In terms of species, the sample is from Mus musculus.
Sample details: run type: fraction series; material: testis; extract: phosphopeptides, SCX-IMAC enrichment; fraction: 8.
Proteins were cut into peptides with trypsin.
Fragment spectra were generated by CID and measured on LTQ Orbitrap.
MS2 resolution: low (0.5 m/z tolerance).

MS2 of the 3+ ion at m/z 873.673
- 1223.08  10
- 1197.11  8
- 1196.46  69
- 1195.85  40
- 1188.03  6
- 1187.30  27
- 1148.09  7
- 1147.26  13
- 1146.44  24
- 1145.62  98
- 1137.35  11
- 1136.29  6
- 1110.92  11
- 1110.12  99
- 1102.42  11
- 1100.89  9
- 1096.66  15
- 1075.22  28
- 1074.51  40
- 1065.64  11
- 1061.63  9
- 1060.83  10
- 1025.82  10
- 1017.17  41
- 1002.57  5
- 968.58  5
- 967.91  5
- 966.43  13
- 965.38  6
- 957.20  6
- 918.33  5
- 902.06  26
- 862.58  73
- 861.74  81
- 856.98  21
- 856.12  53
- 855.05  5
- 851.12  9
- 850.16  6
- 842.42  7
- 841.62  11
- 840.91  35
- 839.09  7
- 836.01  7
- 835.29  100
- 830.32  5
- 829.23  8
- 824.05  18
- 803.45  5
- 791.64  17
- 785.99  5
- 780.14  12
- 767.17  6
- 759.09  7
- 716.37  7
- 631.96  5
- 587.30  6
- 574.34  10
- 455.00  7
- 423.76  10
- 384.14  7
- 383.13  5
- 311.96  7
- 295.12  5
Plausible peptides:
- NNTAADTEDEES[+79.9663]DGEDRGGGTSGVR (80%)
- NNTAADTEDEESDGEDRGGGTS[+79.9663]GVR (10%)
- NNTAADTEDEESDGEDRGGGT[+79.9663]SGVR (5%)
The doubt is over which residue is modified.
Protein match: Isoform 2 of Nipped-B-like protein (Nipbl, Q6KCD5-2); Species: Mus musculus; Precursor neutral mass: 2617.997 Da
Peak assignments, taking the likeliest candidate:
y9^2 423.76
y12^2 574.34
y13^2 631.96
y15^2 780.14
y17^2 902.06
y18^2 966.43
y19^2 1017.17
y20^2 1074.51
y21^2 1110.12
y22^2 1145.62
y23^2 1196.46
b6 587.30
b17^2 965.38
b24^2 1223.08
y19-H3PO4^2 967.91
y20-H2O^2 1065.64
b4-H2O 383.13
b4-NH3 384.14
b14-H3PO4^2 716.37
precursor-H3PO4^3 840.91